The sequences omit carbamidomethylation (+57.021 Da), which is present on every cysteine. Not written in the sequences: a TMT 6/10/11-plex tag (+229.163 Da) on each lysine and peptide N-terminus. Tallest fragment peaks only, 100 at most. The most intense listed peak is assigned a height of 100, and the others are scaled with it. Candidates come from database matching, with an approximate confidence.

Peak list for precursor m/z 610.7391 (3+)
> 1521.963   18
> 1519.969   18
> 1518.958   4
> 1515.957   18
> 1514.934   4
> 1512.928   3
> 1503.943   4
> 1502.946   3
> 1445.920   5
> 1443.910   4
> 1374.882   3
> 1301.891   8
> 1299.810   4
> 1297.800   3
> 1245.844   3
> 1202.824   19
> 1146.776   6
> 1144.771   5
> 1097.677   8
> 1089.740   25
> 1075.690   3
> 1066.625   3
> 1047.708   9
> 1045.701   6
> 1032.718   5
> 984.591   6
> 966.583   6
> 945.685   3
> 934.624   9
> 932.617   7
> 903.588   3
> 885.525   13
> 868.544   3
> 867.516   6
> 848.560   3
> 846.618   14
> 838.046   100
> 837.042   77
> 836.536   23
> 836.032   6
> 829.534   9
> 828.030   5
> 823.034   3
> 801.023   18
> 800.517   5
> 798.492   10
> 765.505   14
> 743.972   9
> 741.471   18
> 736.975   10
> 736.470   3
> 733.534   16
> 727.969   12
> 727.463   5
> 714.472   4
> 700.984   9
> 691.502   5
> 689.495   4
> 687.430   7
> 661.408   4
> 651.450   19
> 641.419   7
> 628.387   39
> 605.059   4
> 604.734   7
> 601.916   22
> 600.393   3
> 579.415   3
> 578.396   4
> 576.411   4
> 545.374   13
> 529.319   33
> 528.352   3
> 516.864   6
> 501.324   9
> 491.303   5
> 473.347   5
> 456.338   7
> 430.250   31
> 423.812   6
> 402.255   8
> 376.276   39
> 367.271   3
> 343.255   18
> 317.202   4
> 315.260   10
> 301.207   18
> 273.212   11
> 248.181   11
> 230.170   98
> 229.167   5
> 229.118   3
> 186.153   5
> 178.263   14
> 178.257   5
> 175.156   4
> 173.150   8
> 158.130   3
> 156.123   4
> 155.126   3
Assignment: AEVVLGSVIKK (prob. 0.99)
Chemical formula: C76[13C]12H155N16[15N]3O21
Theoretical neutral mass: 1829.1959 Da
Bonds covered: 10 of 10
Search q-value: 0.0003
Peak labels: 230.170 cleaved tag; 628.387 b4; 376.276 y1; 529.319 b3; 430.250 b2; 1089.740 y6; 601.916 y7(2+); 651.450 y8(2+); 1202.824 y7; 301.207 b1; 741.471 b5; 733.534 y2; 846.618 y3; 765.505 y10(2+); 885.525 b7; 545.374 y6(2+); 727.969 b10(2+); 273.212 a1; 798.492 b6; 501.324 a3; 700.984 y9(2+); 1097.677 b9; 1301.891 y8; 402.255 a2; 604.734 precursor-H2O(3+); 516.864 y5(2+); 423.812 y3(2+); 867.516 b7-H2O; 984.591 b8; 966.583 b8-H2O; 473.347 y4(2+); 1032.718 y5; 605.059 precursor-NH3(3+); 945.685 y4; 229.118 internal-EV; 367.271 y2(2+); 600.393 a4

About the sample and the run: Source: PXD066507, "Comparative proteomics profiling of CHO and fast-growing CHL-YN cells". Derived from Cricetulus griseus. Conditions of this sample: tmt channels: CHO-K1-IgG cells, CHL-YN-IgG cells, lung tissue (triplicates); fraction: 23. Cleaved with trypsin. Instrument = Orbitrap Fusion Lumos; fragmentation = HCD.